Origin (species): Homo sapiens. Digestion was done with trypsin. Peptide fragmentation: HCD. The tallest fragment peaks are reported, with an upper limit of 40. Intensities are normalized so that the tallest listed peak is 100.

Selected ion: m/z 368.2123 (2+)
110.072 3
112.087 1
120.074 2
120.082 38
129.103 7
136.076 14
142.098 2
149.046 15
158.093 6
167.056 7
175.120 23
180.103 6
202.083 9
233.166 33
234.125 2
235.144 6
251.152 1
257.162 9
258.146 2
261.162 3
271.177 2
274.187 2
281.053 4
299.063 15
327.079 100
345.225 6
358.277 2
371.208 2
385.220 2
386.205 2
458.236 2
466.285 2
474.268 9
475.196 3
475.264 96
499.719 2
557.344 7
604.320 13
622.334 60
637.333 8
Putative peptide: IFSNVR
Assignment confidence: fairly confident, 90%
Modified residues: none
Formula: C33H54N10O9
Explained intensity: 56%
Neutral mass: 734.410 Da
Order taken from the database: S3-N4
Fragment matches:
y1+ 175.12
y2+ 274.19
y4+ 475.26
y5+ 622.33
b2+ 261.16
y1-NH3+ 158.09
y2-NH3+ 257.16
y3-NH3+ 371.21
y4-NH3+ 458.24
y5-H2O+ 604.32
a2+ 233.17
int(SN) 202.08
imm. R-NH3 112.09
imm. F 120.08